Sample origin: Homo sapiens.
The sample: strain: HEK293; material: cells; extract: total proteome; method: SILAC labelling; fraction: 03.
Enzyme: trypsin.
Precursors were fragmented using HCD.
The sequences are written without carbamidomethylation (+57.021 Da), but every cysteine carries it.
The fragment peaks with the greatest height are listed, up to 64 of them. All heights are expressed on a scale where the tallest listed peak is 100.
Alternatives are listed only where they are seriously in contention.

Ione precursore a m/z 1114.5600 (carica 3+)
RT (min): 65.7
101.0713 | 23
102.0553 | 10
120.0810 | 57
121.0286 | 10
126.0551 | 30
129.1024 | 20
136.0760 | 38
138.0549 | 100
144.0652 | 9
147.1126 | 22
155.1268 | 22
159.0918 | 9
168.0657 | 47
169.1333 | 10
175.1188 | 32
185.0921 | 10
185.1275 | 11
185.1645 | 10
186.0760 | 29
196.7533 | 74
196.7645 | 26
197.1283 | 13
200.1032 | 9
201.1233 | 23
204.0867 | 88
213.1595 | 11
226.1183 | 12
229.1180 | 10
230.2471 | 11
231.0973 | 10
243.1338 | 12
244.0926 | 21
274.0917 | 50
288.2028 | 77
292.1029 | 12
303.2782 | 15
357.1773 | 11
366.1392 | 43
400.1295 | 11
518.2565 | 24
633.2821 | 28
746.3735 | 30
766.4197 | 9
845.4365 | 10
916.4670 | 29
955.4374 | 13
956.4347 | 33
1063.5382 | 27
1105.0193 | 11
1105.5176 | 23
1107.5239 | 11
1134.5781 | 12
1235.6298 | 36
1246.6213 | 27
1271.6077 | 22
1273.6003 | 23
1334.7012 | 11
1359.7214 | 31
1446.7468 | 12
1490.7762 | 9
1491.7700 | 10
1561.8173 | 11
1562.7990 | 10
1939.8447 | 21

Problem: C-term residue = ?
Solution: K, lysine.

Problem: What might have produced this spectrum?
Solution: IVIFTQGRDDTIMATESEVTAFAVLDQDQK - 0.99

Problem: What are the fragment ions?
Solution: 101.07 (imm(Q)) | 102.06 (imm(E)) | 120.08 (imm(F)) | 129.10 (y1-H2O) | 147.11 (y1) | 185.16 (a2) | 213.16 (b2) | 357.18 (internal-LDQ) | 518.26 (y4) | 633.28 (y5) | 746.37 (y6) | 845.44 (y7) | 916.47 (y8) | 1063.54 (y9) | 1134.58 (y10) | 1235.63 (y11) | 1246.62 (b11) | 1334.70 (y12) | 1359.72 (b12) | 1490.78 (b13) | 1491.77 (b13 13C) | 1561.82 (b14)

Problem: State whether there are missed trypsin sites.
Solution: Uncut after R8; total 1.

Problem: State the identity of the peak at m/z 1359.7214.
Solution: m/z 1359.7214 is assigned as b12, that is, the first 12 residues (IVIFTQGRDDTI), charge 1+.

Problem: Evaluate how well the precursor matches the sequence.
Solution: m/z (calc) = 1114.5572; error = +2.5 ppm.

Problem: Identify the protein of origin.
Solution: Adenosine kinase (ADK, P55263), residues 278 to 307.